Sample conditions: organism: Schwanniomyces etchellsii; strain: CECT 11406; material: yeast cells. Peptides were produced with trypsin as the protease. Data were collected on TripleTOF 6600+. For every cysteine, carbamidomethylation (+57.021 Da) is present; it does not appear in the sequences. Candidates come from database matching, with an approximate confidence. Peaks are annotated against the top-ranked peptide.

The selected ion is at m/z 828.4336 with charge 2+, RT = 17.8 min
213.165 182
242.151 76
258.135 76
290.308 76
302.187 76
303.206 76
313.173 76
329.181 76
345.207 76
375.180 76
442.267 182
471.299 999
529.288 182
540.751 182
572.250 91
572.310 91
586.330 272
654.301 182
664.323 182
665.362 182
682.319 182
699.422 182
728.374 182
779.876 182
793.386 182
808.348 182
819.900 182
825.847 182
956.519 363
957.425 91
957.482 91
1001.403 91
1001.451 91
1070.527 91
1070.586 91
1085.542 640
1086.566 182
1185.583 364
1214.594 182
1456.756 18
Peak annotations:
mz,ion
471.30,y4
586.33,y5
699.42,y6
956.52,y8
1085.54,y9
1214.59,y10
728.37,y12^2
329.18,b3
442.27,b4
1070.53,b9
1185.58,b10
242.15,internal LQ
Interpretation: SLQLEEQELDPAKR 99%
Mods: none
Elemental formula: C70H118N20O26
Precursor mass error: +0.0 ppm
Bond coverage: 8 of 13
Order taken from the database: S1-L2, Q7-E8, P11-R14